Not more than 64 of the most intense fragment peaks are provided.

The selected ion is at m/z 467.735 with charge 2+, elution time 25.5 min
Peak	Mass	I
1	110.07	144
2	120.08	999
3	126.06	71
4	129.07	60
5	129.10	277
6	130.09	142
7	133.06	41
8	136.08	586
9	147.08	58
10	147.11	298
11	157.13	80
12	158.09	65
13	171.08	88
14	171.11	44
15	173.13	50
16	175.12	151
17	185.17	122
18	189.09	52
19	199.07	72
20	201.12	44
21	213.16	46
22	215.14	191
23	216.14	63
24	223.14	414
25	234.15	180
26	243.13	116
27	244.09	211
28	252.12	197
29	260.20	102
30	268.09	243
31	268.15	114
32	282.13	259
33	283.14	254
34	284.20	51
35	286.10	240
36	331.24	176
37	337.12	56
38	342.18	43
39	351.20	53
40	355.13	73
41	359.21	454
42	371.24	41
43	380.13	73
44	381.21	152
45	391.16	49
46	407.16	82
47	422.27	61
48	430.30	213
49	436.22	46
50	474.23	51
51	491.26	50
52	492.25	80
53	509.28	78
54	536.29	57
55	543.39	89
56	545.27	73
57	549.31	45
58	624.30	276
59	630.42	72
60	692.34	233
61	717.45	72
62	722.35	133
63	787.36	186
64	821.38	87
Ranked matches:
1. IEFADPSR - near certain
Modifications: none | Formula: C41H63N11O14 | Intensity explained: 27% | Backbone bonds with an ion: 6 of 7 | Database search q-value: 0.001 | Source protein: G protein alpha i subunit (Galphai, P20353) | Residues: 94-101 | Protein's organism: Drosophila melanogaster | Measured neutral mass: 933.455 Da | Residues the ladder does not order: P6-S7
Interpreted peaks: 120.08 = imm F, 158.09 = y1-NH3, 175.12 = y1, 215.14 = a2, 243.13 = b2, 342.18 = y3-NH3, 359.21 = y3, 474.23 = y4, 545.27 = y5, 692.34 = y6, 821.38 = y7
Probably mixed in: FYDQFSK (2+), giving 147.11 = y1, 234.15 = y2, 381.21 = y3, 509.28 = y4, 624.30 = y5, 787.36 = y6

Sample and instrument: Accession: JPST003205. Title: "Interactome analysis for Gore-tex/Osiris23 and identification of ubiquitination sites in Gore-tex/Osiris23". Sample source (organism): Drosophila melanogaster. Sample details: strain: Schneider 2 (S2) cells; material: cultured cells; medium: Sf-900II serum-free medium. Peptides were generated by digestion with trypsin.